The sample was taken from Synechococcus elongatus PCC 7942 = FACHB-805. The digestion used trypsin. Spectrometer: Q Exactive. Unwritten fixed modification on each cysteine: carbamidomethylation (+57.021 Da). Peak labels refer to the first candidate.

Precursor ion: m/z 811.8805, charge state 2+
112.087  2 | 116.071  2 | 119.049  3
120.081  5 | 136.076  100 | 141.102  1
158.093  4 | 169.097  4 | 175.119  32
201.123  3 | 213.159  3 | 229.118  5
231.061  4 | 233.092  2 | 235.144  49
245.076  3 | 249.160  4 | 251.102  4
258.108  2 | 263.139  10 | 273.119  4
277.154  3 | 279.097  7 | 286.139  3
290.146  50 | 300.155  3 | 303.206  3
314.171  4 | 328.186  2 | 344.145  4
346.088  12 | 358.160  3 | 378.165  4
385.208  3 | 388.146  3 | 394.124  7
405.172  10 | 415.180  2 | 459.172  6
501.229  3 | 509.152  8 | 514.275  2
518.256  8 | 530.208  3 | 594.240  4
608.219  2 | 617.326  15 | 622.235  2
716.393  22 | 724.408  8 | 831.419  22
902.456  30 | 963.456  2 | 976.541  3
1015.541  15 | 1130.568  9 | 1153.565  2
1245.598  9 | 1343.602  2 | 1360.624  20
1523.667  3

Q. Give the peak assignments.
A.
175.119 y1
290.146 y2
405.172 y3
518.256 y4
617.326 y5
716.393 y6
831.419 y7
902.456 y8
1015.541 y9
1130.568 y10
1245.598 y11
1360.624 y12
263.139 b2
378.165 b3
608.219 b5
158.093 y1-NH3
273.119 y2-NH3
388.146 y3-NH3
501.229 y4-NH3
1343.602 y12-NH3
235.144 a2
201.123 internal DL-CO
213.159 internal VI
229.118 internal DL
231.061 internal DD
251.102 internal YD-CO
279.097 internal YD
286.139 internal ADV
300.155 internal DLA
314.171 internal DVV
328.186 internal VID
344.145 internal DDL
346.088 internal DDD
385.208 internal ADVV
394.124 internal YDD
415.180 internal DDLA
459.172 internal DDDL
509.152 internal YDDD
112.087 imm(R-NH3)
136.076 imm(Y)

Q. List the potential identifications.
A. {"VYDDDLADVVIDDR": "near certain"}